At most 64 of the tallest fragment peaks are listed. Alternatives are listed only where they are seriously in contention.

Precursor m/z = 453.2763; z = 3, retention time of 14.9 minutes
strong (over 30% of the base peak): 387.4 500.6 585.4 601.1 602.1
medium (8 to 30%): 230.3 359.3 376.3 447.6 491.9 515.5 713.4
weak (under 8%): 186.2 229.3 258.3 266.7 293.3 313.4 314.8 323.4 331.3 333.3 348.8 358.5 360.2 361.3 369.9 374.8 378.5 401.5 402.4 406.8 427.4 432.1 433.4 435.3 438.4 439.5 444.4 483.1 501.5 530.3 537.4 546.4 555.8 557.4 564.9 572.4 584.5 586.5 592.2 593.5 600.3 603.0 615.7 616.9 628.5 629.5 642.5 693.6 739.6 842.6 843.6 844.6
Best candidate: [+229.1629]-ERAGLEPK[+229.1629]
Confidence: favoured, 75%
Observed mass: 1356.807 Da
Marked peaks:
m/z 258.3: b2++
m/z 313.4: b4-H2O++
m/z 331.3: a1+
m/z 359.3: b1+
m/z 360.2: b1+ iso1
m/z 376.3: y1+
m/z 447.6: p-H2O+++
m/z 491.9: b7++
m/z 500.6: y7++
m/z 515.5: b2+
m/z 585.4: y3-NH3+

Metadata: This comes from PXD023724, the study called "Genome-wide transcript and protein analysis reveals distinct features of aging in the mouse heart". Organism of origin: Mus musculus. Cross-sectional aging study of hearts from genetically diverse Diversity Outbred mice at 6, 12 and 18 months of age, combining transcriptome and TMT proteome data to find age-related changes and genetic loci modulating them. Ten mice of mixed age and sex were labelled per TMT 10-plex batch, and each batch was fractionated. The sample: strain: Diversity Outbred; material: heart; mixed in run: 10 mice of ages 6, 12 and 18 months, both sexes. Cleavage enzyme: trypsin. Acquisition: CID on Orbitrap Fusion. Fragment m/z values are accurate only to about 0.5.